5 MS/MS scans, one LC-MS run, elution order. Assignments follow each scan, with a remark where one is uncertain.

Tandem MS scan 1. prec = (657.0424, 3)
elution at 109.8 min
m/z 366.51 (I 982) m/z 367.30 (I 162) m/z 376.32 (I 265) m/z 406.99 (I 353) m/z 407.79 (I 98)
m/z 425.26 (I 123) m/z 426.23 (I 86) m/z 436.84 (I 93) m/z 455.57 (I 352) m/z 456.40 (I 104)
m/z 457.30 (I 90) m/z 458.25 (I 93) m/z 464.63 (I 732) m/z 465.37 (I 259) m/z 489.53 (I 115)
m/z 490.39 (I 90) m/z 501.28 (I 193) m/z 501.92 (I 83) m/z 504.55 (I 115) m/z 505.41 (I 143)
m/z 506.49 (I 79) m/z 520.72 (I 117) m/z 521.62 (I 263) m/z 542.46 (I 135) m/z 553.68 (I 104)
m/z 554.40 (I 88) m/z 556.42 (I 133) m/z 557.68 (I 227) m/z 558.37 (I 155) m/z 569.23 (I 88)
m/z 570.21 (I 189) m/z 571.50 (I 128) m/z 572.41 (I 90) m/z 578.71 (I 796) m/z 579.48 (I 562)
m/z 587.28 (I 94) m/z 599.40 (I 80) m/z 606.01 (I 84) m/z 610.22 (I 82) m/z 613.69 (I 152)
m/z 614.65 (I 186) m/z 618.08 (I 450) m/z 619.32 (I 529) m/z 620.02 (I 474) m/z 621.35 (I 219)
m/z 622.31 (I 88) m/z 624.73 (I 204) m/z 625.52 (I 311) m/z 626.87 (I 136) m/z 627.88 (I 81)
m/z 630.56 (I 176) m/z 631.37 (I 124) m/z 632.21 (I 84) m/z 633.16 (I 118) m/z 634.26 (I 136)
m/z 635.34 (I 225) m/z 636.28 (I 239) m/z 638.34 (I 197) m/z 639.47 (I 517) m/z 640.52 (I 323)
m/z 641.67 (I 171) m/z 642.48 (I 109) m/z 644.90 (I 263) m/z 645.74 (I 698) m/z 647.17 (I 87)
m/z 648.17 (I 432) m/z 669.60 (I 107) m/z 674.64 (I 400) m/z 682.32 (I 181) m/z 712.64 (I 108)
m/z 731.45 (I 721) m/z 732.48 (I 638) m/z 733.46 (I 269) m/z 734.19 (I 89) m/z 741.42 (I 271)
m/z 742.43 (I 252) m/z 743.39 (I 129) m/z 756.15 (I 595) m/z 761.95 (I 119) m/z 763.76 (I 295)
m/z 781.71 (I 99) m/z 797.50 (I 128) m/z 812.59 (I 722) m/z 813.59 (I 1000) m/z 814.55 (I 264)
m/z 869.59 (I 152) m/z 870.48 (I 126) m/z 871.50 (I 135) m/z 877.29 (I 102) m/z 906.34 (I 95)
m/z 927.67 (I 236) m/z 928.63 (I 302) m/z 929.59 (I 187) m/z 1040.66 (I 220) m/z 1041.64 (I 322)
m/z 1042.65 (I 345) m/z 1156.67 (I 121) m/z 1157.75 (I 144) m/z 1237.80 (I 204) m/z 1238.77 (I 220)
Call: (tmt)-GGLVGQAPMPVPEEK(tmt) selected as M+2 (confidence 99%)
Intensity explained: 27%; Protein match: Death-inducer obliterator 1 (DIDO1, Q9BTC0); Neutral mass: 1968.105 Da (M+2 peak)
Annotation:
| m/z | ion |
|---|---|
| 366.51 | y4(2+) |
| 376.32 | y1 |
| 406.99 | b7(2+) |
| 455.57 | b8(2+) |
| 505.41 | y2 |
| 556.42 | b4 |
| 578.71 | y8(2+) |
| 619.32 | b11(2+) |
| 634.26 | y3 |
| 731.45 | y4 |
| 741.42 | b6 |
| 756.15 | y12(2+) |
| 812.59 | y13(2+) or b7 |
| 927.67 | y6 |
| 1040.66 | b9 |

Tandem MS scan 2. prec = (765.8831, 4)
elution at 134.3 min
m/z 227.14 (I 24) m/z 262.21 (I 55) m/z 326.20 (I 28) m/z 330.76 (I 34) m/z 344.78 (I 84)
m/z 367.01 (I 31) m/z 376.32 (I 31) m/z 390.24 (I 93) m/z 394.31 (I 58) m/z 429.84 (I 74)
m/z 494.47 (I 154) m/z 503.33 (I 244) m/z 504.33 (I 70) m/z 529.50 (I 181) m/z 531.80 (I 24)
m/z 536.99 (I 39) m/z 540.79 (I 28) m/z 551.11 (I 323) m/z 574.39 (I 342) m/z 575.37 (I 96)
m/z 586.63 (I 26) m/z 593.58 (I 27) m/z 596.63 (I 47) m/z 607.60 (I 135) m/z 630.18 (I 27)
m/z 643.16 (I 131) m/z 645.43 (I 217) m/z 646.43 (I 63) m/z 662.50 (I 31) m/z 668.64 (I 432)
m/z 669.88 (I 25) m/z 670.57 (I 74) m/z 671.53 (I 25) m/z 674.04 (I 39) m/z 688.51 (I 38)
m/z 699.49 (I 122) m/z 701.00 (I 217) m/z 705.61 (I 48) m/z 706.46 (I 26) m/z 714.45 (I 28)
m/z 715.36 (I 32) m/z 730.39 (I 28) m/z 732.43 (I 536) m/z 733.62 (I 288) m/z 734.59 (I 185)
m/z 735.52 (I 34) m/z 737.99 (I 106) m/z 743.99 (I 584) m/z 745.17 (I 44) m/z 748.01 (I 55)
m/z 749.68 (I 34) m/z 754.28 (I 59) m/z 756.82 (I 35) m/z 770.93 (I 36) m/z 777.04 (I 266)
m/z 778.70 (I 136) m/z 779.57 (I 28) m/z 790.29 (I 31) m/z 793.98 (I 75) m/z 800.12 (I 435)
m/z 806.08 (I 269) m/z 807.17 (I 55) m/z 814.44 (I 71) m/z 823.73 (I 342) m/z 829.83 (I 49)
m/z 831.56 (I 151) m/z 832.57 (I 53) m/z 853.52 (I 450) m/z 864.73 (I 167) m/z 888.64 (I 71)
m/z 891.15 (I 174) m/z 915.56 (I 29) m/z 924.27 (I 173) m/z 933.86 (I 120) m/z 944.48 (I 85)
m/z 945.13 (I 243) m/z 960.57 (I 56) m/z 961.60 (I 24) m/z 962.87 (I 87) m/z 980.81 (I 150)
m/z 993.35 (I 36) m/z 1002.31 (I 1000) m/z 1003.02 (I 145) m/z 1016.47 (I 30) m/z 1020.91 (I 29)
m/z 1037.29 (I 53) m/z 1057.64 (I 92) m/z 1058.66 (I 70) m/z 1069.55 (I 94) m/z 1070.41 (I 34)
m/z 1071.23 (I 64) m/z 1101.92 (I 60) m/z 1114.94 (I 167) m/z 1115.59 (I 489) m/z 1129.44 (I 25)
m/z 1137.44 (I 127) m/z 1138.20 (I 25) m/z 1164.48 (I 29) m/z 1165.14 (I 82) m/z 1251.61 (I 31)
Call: (tmt)-SFSHVAELLADRGDC(cam)DPEVSAALQSR selected as M+1 (confidence 99%)
Intensity explained: 65%; Protein match: Fanconi anemia group A protein (FANCA, O15360); Neutral mass: 3059.503 Da (M+1 peak)
Annotation:
| m/z | ion |
|---|---|
| 262.21 | y2 |
| 344.78 | b4(2+) |
| 390.24 | y3 |
| 394.31 | b5(2+) |
| 494.47 | b7(2+) |
| 503.33 | y4 |
| 504.33 | y4 13C |
| 529.50 | y10(2+) |
| 551.11 | b8(2+) |
| 574.39 | y5 |
| 575.37 | y5 13C |
| 607.60 | b9(2+) |
| 643.16 | b10(2+) |
| 645.43 | y6 |
| 646.43 | y6 13C |
| 668.64 | b16(3+) |
| 688.51 | b4 |
| 714.45 | y7-18 |
| 732.43 | y7 |
| 733.62 | y7 13C |
| 743.99 | b18(3+) or y14-18(2+) |
| 777.04 | b19(3+) |
| 778.70 | b12(2+) |
| 806.08 | b20(3+) |
| 831.56 | y8 |
| 832.57 | y8 13C |
| 853.52 | b22(3+) |
| 864.73 | b14(2+) |
| 888.64 | y16(2+) |
| 891.15 | b23(3+) |
| 924.27 | y17(2+) |
| 933.86 | b24(3+) |
| 944.48 | b15(2+) |
| 960.57 | y9 |
| 961.60 | y9 13C |
| 962.87 | b25(3+) |
| 980.81 | y18(2+) |
| 1002.31 | b16(2+) |
| 1057.64 | y10 |
| 1058.66 | y10 13C |
| 1114.94 | b18(2+) |
| 1137.44 | y21(2+) |

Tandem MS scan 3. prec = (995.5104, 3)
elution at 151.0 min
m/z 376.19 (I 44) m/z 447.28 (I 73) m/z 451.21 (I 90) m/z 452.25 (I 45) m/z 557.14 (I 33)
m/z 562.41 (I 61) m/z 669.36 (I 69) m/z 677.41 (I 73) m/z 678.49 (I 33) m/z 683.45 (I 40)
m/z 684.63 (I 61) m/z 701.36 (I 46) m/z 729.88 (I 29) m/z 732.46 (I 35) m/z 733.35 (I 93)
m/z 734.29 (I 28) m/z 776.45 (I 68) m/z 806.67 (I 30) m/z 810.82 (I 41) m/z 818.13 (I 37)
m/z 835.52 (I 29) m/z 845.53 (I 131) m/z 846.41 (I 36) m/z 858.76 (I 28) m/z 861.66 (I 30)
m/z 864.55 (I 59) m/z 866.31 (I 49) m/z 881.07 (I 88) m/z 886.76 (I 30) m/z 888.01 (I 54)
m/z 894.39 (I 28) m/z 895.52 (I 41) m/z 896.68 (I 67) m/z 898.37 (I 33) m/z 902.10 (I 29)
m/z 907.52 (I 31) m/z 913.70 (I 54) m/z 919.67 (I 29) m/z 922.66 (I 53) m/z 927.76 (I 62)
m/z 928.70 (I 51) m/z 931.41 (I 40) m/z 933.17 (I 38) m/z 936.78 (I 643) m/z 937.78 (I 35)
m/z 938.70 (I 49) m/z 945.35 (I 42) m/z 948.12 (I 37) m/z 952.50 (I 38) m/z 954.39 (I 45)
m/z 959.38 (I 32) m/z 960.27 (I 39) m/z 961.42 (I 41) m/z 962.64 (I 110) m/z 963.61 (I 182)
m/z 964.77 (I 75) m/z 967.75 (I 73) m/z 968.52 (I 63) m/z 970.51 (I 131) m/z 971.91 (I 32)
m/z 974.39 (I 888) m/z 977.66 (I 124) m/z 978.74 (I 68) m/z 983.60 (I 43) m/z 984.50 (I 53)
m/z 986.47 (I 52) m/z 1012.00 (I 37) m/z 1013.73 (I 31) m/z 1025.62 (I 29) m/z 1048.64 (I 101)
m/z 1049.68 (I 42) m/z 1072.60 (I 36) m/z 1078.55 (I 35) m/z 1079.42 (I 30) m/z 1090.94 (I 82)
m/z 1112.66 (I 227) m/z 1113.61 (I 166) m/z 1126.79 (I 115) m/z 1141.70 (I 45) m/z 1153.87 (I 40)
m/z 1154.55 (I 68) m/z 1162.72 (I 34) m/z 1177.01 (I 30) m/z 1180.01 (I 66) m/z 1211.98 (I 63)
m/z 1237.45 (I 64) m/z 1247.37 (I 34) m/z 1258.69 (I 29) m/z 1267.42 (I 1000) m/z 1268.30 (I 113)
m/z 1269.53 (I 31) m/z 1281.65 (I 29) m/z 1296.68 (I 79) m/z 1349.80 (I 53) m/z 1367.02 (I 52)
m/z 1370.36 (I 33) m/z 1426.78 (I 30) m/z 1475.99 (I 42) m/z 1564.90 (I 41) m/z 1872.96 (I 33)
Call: (tmt)-M(ox)QLDLHEPPLSQC(cam)VQWVDDAK(tmt) selected as M+1 (confidence 75%); (tmt)-M(ox)QLDLHEPPLSQ(deam)C(cam)VQWVDDAK(tmt) (confidence 15%)
Protein match: Lysine-specific demethylase RSBN1L (RSBN1L, Q6PCB5); Neutral mass: 2983.509 Da (M+1 peak)
Annotation for the leading candidate:
| m/z | ion |
|---|---|
| 376.19 | y1 |
| 447.28 | y2 |
| 562.41 | y3 |
| 677.41 | y4 |
| 678.49 | y4 13C |
| 733.35 | b4 |
| 734.29 | b4 13C |
| 776.45 | y5 |
| 818.13 | b12(2+) |
| 888.01 | y13(2+) |
| 936.78 | y14(2+) |
| 962.64 | y6 |
| 983.60 | b6 |
| 1072.60 | y7-18 |
| 1090.94 | y7 |
| 1112.66 | b7 |
| 1113.61 | b7 13C |
| 1349.80 | y9 |
| 1564.90 | y11 |

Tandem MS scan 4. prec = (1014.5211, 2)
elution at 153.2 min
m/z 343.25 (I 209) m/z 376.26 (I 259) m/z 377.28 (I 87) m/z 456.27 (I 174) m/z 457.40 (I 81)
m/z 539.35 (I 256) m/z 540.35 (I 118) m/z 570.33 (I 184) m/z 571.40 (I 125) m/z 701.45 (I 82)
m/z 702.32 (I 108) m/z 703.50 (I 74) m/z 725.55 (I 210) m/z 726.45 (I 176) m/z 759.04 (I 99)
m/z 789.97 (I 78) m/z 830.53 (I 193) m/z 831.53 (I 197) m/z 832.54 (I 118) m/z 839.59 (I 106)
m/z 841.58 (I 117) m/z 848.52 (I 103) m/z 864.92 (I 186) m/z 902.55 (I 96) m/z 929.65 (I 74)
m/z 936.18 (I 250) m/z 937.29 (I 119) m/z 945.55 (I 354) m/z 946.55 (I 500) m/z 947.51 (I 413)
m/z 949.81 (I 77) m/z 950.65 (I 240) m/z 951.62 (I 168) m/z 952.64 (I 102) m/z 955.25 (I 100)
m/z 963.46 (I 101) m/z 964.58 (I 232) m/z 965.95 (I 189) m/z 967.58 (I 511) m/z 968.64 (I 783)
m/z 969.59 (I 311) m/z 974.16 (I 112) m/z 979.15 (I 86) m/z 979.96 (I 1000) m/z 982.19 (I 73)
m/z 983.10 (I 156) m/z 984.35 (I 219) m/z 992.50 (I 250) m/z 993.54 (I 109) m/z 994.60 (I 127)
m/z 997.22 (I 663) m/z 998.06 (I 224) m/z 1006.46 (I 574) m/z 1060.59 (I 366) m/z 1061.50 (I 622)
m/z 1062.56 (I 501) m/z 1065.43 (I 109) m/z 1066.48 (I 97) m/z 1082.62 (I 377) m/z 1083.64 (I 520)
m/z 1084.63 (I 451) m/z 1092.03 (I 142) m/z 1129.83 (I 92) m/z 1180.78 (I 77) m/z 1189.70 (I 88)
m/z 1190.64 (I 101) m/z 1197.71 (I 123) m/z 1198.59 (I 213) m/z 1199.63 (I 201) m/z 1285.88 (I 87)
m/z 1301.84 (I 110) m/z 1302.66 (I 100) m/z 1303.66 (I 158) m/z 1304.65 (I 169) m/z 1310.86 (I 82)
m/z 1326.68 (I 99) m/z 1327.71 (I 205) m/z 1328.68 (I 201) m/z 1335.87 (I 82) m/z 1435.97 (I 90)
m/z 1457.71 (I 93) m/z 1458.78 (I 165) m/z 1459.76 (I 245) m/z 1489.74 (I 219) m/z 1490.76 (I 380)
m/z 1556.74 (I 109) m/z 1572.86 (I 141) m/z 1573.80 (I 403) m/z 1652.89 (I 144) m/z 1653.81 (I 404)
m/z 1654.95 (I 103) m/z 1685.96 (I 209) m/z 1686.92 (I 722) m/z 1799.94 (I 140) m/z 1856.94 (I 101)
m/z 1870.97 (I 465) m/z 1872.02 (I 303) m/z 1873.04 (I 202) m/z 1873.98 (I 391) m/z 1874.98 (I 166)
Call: (tmt)-ILN(deam)MEDDQNWYK(tmt) (confidence 50%); (tmt)-ILNMEDDQ(deam)NWYK(tmt) (confidence 30%); (tmt)-ILNMEDDQN(deam)WYK(tmt) (confidence 5%)
Neutral mass: 2027.028 Da
Annotation for the leading candidate:
| m/z | ion |
|---|---|
| 343.25 | b1 |
| 376.26 | y1 |
| 377.28 | y1 13C |
| 456.27 | b2 |
| 539.35 | y2 |
| 540.35 | y2 13C |
| 571.40 | b3 |
| 702.32 | b4 |
| 725.55 | y3 |
| 831.53 | b5 |
| 832.54 | b5 13C |
| 839.59 | y4 |
| 929.65 | b6-17 |
| 946.55 | b6 |
| 967.58 | y5 |
| 1006.46 | precursor-17(2+) |
| 1061.50 | b7 |
| 1062.56 | b7 13C |
| 1082.62 | y6 |
| 1180.78 | y7-17 |
| 1189.70 | b8 |
| 1197.71 | y7 |
| 1303.66 | b9 |
| 1326.68 | y8 |
| 1457.71 | y9 |
| 1489.74 | b10 |
| 1572.86 | y10 |
| 1652.89 | b11 |

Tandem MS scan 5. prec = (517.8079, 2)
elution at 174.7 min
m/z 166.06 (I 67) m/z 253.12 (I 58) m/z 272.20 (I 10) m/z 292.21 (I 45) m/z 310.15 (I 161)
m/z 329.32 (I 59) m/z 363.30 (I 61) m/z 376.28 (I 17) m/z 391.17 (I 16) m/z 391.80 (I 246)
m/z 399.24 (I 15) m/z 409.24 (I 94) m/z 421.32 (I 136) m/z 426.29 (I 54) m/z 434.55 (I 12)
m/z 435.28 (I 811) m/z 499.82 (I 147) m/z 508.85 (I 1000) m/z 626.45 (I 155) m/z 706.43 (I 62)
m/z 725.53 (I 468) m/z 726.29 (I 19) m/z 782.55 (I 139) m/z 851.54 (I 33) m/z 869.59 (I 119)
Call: (tmt)-VPSLVGSF (confidence 99%)
Mass error: +0.2 ppm; Intensity explained: 63%; Protein match: Glutathione S-transferase omega-1 (GSTO1, P78417); Neutral mass: 1033.601 Da; Termini: one end was not made by the enzyme
Annotation:
| m/z | ion |
|---|---|
| 166.06 | y1 |
| 253.12 | y2 |
| 292.21 | y3-18 |
| 310.15 | y3 |
| 329.32 | b1 |
| 409.24 | y4 |
| 426.29 | b2 |
| 508.85 | precursor-18(2+) |
| 626.45 | b4 |
| 706.43 | y7 |
| 725.53 | b5 |
| 782.55 | b6 |
| 851.54 | b7-18 |
| 869.59 | b7 |

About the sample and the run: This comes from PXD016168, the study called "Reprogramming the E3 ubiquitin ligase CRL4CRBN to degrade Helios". Biological source: Homo sapiens. Experimental condition: run type: fraction series; strain: Jurkat; material: cells; health: T-cell acute lymphoblastic leukemia cell line; time: 4 hours; tmt channels: vehicle (DMSO) x3, ALV1 1 µM, ALV2 1 µM; fraction: 10. Digestion protease: trypsin. Instrument: Orbitrap Fusion Lumos, CID. MS2 resolution: low (0.5 m/z tolerance).